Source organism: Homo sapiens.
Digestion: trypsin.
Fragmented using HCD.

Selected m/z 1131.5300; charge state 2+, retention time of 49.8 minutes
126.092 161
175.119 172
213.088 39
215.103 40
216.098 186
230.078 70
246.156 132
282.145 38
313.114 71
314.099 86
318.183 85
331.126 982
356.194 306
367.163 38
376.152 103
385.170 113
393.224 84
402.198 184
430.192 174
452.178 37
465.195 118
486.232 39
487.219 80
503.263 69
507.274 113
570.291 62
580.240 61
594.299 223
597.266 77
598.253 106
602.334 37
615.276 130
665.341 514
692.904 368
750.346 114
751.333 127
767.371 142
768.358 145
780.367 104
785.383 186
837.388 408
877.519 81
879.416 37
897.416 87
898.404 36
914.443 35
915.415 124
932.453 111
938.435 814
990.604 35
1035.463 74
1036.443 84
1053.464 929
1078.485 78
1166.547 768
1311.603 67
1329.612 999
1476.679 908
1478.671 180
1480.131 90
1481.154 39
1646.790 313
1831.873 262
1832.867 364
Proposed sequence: TNDVGQK[+43.0058]FYLDTGDASNFAR, probability 0.99
Elemental formula: C97H144N28O35
Matched intensity: 70%
Bonds covered: 18 of 19
Neutral mass: 2261.045 Da
Peak annotations: y1 at 175.119 | y2 at 246.156 | y3 at 393.224 | y4 at 507.274 | y5 at 594.299 | y6 at 665.341 | y7 at 780.367 | y8 at 837.388 | y9 at 938.435 | y10 at 1053.464 | y11 at 1166.547 | y12 at 1329.612 | y13 at 1476.679 | y16 at 1832.867 | b2 at 216.098 | b3 at 331.126 | b4 at 430.192 | b5 at 487.219 | b6 at 615.276 | y10-NH3 at 1036.443 | y12-H2O at 1311.603 | y15-H2O++ at 879.416 | b3-H2O at 313.114 | b3-NH3 at 314.099 | b6-H2O at 597.266 | b6-NH3 at 598.253 | b7-H2O at 768.358 | a4 at 402.198 | internal-DV at 215.103 | internal-ND at 230.078